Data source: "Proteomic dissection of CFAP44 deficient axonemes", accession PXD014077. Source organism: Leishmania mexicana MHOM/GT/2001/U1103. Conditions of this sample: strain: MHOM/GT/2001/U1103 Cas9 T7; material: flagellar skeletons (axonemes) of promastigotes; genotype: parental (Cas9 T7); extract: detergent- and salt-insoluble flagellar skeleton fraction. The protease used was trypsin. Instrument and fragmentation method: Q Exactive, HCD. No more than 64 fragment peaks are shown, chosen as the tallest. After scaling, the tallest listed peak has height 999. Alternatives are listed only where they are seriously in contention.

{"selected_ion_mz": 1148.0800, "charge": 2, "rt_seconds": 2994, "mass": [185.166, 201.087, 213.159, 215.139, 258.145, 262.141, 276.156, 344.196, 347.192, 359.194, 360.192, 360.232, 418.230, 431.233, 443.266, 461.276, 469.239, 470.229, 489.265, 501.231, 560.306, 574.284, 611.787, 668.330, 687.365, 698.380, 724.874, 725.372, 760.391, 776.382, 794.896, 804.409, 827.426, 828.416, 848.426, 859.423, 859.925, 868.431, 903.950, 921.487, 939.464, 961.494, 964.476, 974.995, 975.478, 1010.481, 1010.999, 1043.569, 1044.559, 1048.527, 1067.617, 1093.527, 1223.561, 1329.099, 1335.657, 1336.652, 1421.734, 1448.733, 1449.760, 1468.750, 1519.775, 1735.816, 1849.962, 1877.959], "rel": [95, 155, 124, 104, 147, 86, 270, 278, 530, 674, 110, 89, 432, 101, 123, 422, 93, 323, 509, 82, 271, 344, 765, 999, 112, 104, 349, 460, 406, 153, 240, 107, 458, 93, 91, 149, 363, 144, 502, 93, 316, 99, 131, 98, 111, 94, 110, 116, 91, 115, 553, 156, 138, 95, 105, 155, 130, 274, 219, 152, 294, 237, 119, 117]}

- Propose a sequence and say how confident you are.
  1. AELDRLEHEELLASEAAAAEK: 99%

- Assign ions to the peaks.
  201.09 b2
258.15 y2-H2O
276.16 y2
347.19 y3
418.23 y4
489.27 y5
560.31 y6
611.79 b10^2
668.33 b11^2
698.38 b6
724.87 b12^2
725.37 b12^2+i
760.39 b13^2
776.38 y8
794.90 b14-H2O^2
827.43 b7
859.42 b15-H2O^2
859.93 b15-NH3^2
868.43 b15^2
903.95 b16^2
939.46 b17^2
964.48 b8
975.00 b18^2
1093.53 b9
1335.66 b11
1336.65 b11+i
1448.73 b12
1468.75 y14
1519.78 b13
1849.96 y17-NH3

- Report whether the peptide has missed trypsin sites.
  Missed cleavage count: 1; located after R5.